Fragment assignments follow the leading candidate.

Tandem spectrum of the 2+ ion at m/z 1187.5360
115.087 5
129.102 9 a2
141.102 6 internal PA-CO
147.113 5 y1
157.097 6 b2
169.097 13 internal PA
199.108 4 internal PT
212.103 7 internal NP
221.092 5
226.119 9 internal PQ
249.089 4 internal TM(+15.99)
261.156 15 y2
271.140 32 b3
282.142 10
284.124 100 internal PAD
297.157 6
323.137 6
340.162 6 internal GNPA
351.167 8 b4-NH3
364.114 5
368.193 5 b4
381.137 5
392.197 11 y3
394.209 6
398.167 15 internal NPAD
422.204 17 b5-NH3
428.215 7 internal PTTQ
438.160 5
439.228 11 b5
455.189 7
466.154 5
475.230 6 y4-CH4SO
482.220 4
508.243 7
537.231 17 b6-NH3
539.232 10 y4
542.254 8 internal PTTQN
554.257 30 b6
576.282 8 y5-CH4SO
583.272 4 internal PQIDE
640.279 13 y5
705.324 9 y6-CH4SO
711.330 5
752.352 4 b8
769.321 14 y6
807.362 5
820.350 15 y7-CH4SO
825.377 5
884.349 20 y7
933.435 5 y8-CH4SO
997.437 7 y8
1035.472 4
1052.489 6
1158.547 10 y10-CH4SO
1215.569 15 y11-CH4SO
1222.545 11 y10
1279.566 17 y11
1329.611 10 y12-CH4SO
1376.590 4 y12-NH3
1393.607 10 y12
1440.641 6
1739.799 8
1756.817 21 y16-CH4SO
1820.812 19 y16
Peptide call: VGNPADPTTQNGPQIDETM(+15.99)MNK (prob. 0.95)
Modified residues: oxidation on M19 | Elemental formula: C96H156N28O38S2 | Protein match: SFRICE_015281 (SFRICE_015281, A0A2H1VZJ0) | Protein's organism: Spodoptera frugiperda | Precursor neutral mass: 2373.057 Da | Order not fixed by the main ion series: V1-G2, P7-T8, T9-Q10, P13-Q14

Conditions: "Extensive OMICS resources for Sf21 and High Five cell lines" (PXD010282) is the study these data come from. Species in the dataset: Spodoptera frugiperda and Trichoplusia ni. Experimental condition: strain: Sf21; material: cells; extract: tryptic peptides, high pH reversed-phase prefractionated; method: MaxQuant Andromeda peak list, HCD FTMS. Digestion was done with trypsin. Fragment peaks have been charge-reduced to 1+ wherever their charge could be determined.